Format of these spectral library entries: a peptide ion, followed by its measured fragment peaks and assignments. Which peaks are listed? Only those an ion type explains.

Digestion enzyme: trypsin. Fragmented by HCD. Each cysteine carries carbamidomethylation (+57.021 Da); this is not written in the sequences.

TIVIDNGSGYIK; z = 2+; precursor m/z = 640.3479
```text
187.144 : 999 <a2>
215.139 : 456 <b2>
230.076 : 263 <internal DN>
966.488 : 249 <y9>
1065.563 : 236 <y10>
853.407 : 209 <y8>
147.113 : 174 <y1>
136.076 : 126 <Y immonium>
738.376 : 99 <y7>
314.209 : 75 <b3>
185.165 : 74 <internal IV-CO>
202.081 : 72 <internal GSG>
197.130 : 68 <b2-H2O>
624.328 : 65 <y6>
480.281 : 56 <y4>
213.161 : 56 <internal IV>
184.071 : 52 <internal GSG-H2O>
```
Confidence: 99%

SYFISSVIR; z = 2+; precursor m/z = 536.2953
```text
223.107 : 999 <a2>
821.485 : 701 <y7>
561.335 : 641 <y5>
120.081 : 602 <F immonium>
251.102 : 461 <b2>
674.419 : 410 <y6>
136.076 : 263 <Y immonium>
175.119 : 150 <y1>
474.302 : 126 <y4>
```
Confidence: 99%

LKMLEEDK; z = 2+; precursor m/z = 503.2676
```text
129.102 : 999 <y1-H2O>
764.353 : 329 <y6>
147.113 : 140 <y1>
262.139 : 124 <y2>
130.086 : 97 <y1-NH3>
633.298 : 95 <y5>
446.727 : 70 <y7++>
520.226 : 67 <y4>
242.186 : 49 <b2>
373.173 : 43 <y3-H2O>
892.443 : 43 <y7>
373.229 : 32 <b3>
391.183 : 31 <y3>
438.215 : 23 <y7-NH3++>
```
Confidence: 99%